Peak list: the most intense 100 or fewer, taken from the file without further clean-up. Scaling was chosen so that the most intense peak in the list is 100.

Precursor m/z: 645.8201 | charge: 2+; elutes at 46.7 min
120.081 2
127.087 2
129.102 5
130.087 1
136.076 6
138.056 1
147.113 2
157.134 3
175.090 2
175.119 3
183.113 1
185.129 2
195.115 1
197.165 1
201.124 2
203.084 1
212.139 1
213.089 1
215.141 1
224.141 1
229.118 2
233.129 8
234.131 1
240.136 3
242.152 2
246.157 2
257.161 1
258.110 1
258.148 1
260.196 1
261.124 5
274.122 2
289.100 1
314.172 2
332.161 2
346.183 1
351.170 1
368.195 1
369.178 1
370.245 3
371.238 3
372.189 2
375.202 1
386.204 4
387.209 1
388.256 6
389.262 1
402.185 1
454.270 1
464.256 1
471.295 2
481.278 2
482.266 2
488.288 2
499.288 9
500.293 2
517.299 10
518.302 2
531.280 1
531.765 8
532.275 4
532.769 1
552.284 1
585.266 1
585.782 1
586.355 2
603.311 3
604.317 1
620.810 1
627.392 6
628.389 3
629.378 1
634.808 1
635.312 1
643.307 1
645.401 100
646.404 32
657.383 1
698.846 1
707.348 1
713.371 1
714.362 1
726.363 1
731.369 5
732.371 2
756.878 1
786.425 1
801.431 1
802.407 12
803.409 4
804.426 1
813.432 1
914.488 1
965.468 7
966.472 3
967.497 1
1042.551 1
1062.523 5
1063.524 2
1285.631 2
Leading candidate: LDPYAQDLQ(deam)AR
Certainty: confident
Calculated mass: 1289.6252 Da
Precursor mass error: +0.4 ppm
Explained intensity: 20%
Backbone bonds with an ion: 9 of 10
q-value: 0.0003
Protein match: Apolipoprotein A-IV (A0A8C4DD04)
Neutral mass: 1289.626 Da
Stretches of unproven order: L1-D2
Annotated peaks:
y7 802.41
y9++ 531.77
y8 965.47
imm Y 136.08
y6 731.37
y9 1062.52
y7 iso1 803.41
y1 175.12
y8 iso1 966.47
y5 603.31
y2 246.16
y9 iso1 1063.52
a2 201.12
y6 iso1 732.37
y4 488.29
b2 229.12
int. PYA 332.16
int. LQ(deam)A 314.17
y3 375.20
y5 iso1 604.32

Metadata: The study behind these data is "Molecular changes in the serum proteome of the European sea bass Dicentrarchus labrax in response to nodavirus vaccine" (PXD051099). The sample derives from Dicentrarchus labrax. Digestion: trypsin. Acquired on Orbitrap Exploris 480.